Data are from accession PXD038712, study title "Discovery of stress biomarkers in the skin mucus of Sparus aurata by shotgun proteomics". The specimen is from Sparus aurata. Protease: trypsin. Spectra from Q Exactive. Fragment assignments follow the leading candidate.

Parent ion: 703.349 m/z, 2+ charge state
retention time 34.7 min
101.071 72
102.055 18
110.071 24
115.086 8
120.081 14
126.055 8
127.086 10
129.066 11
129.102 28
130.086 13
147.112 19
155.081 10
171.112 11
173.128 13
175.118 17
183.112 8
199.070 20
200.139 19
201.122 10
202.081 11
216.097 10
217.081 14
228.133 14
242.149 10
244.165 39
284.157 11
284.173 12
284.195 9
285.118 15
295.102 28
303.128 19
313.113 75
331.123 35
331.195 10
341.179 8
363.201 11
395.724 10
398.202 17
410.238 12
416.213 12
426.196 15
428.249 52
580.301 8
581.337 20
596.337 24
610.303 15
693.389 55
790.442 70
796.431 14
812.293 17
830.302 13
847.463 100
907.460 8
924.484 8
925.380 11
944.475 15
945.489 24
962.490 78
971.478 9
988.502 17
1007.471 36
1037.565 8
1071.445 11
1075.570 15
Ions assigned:
y1	147.11
y2	244.17
y3	331.20
y4	428.25
y6	596.34
y7	693.39
y8	790.44
y8(2+)	395.72
y9	847.46
y10	962.49
y11	1075.57
b2	217.08
b3	331.12
y1-H2O	129.10
y1-NH3	130.09
y4-H2O	410.24
y10-H2O	944.48
b2-H2O	199.07
b3-H2O	313.11
b4-H2O	426.20
a1	102.06
a3	303.13
internal GP-CO	127.09
internal GP	155.08
internal NL-CO	200.14
internal SN	202.08
internal NL	228.13
internal PPPA	363.20
Candidate sequences: {"ESNLDGPPPAPSPK": 0.99}
PTMs: none | Theoretical neutral mass: 1404.6885 Da | Matched intensity: 60% | Cleavages seen: 11 of 13 | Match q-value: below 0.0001 | Organism: Sparus aurata | Precursor neutral mass: 1404.683 Da